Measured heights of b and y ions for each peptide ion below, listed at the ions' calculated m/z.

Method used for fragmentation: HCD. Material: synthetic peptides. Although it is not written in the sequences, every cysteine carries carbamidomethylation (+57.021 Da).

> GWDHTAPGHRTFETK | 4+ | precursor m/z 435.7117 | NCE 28
147.113[14] "y1"
244.108[18] "b2"
248.160[34] "y2"
299.124[2] "b5²⁺"
306.831[3] "y7³⁺"
334.643[3] "b6²⁺"
358.189[39] "y9³⁺"
391.214[2] "y6²⁺"
459.743[10] "y7²⁺"
461.237[15] "y12³⁺"
488.254[32] "y8²⁺"
496.194[3] "b4"
498.229[5] "b13³⁺"
499.580[58] "y13³⁺"
524.271[2] "y4"
531.911[1] "b14³⁺"
536.780[100] "y9²⁺"
561.606[7] "y14³⁺"
572.299[14] "y10²⁺"
597.242[4] "b5"
622.823[24] "y11²⁺"
668.279[10] "b6"
682.318[4] "b12²⁺"
691.352[1] "y12²⁺"
748.866[1] "y13²⁺"
781.420[1] "y6"
975.501[1] "y8"
1072.553[1] "y9"

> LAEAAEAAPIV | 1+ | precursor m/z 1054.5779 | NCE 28
185.128[9] "b2"
314.171[18] "b3"
328.223[56] "y3"
385.208[34] "b4"
399.260[16] "y4"
456.245[51] "b5"
585.288[40] "b6"
656.325[100] "b7"
727.362[64] "b8"

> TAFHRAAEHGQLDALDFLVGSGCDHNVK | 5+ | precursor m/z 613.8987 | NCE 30
147.113[10] "y1"
173.092[4] "b2"
246.181[4] "y2"
360.224[6] "y3"
386.674[1] "y6²⁺"
402.864[3] "b11³⁺"
415.185[11] "y7²⁺"
458.701[19] "y8²⁺"
478.901[17] "b13³⁺"
487.211[64] "y9²⁺"
497.283[9] "y4"
502.580[7] "b14³⁺"
511.252[3] "b9²⁺"
536.746[63] "y10²⁺"
539.763[3] "b10²⁺"
540.274[4] "b15³⁺"
578.617[9] "b16³⁺"
593.288[19] "y11²⁺"
603.792[23] "b11²⁺"
612.310[7] "y5"
613.320[5] "b5"
660.334[10] "b12²⁺"
666.822[8] "y12²⁺"
717.847[65] "b13²⁺"
724.335[10] "y13²⁺"
753.366[63] "b14²⁺"
755.395[5] "b7"
772.341[5] "y6"
809.908[14] "b15²⁺"
829.362[12] "y7"
867.421[100] "b16²⁺"
884.437[7] "b8"
916.394[10] "y8"
940.956[25] "b17²⁺"
973.416[40] "y9"
997.498[4] "b18²⁺"
1021.496[5] "b9"
1072.484[12] "y10"

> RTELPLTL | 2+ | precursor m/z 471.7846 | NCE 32
132.102[38] "y1"
233.150[39] "y2"
250.645[1] "b4²⁺"
299.171[7] "b5²⁺"
387.199[27] "b3"
406.237[6] "b7²⁺"
443.286[2] "y4"
500.283[100] "b4"
597.336[5] "b5"
710.420[68] "b6"
811.467[19] "b7"

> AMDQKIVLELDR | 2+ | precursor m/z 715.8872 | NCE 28
175.119[24] "y1"
203.085[18] "b2"
290.146[5] "y2"
318.112[13] "b3"
403.230[14] "y3"
446.170[16] "b4"
493.306[6] "y8²⁺"
532.273[20] "y4"
557.335[20] "y9²⁺"
574.265[14] "b5"
614.848[35] "y10²⁺"
645.357[41] "y5"
680.369[10] "y11²⁺"
687.349[34] "b6"
744.425[88] "y6"
786.418[14] "b7"
857.509[100] "y7"
899.502[6] "b8"
985.604[35] "y8"
1028.544[6] "b9"
1113.663[7] "y9"
1228.690[10] "y10"
1256.656[5] "b11"